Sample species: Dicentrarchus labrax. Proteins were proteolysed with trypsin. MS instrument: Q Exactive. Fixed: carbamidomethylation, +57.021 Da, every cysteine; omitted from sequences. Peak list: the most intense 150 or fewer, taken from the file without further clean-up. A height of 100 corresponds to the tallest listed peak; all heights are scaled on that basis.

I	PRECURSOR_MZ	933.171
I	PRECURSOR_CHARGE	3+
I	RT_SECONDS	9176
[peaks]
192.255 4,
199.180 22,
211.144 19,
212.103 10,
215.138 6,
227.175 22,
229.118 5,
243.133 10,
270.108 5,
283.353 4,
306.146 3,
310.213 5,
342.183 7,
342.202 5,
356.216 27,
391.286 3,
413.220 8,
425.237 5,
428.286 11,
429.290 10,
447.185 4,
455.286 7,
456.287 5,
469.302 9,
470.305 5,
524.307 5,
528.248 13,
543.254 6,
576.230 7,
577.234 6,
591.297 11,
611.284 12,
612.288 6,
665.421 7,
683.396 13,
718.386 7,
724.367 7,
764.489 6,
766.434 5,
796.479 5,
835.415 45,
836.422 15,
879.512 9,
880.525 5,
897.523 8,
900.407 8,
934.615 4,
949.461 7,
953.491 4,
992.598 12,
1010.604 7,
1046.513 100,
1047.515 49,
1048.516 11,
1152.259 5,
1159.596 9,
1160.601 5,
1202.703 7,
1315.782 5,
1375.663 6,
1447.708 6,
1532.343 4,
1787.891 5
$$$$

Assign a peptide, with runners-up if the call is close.
- LIELVDITLPLMADTLPNPFSDEIK (99%)

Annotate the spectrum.
199.180	a2
211.144	internal LP
212.103	internal PN
215.138	internal IT
227.175	b2
229.118	internal DI
243.133	internal IE
342.183	internal PLM
342.202	internal ELV
356.216	b3
413.220	internal PLMA
447.185	internal PFSD
455.286	internal IELV
469.302	b4
470.305	b4 isotope
528.248	internal PLMAD
543.254	internal PNPFS
576.230	internal PFSDE
591.297	y5
683.396	b6
796.479	b7
835.415	y7
836.422	y7 isotope
879.512	b8-H2O
897.523	b8
949.461	y8
992.598	b9-H2O
1010.604	b9
1046.513	y9
1047.515	y9 isotope
1048.516	y9 2nd isotope
1159.596	y10
1160.601	y10 isotope
1375.663	y12
1787.891	y16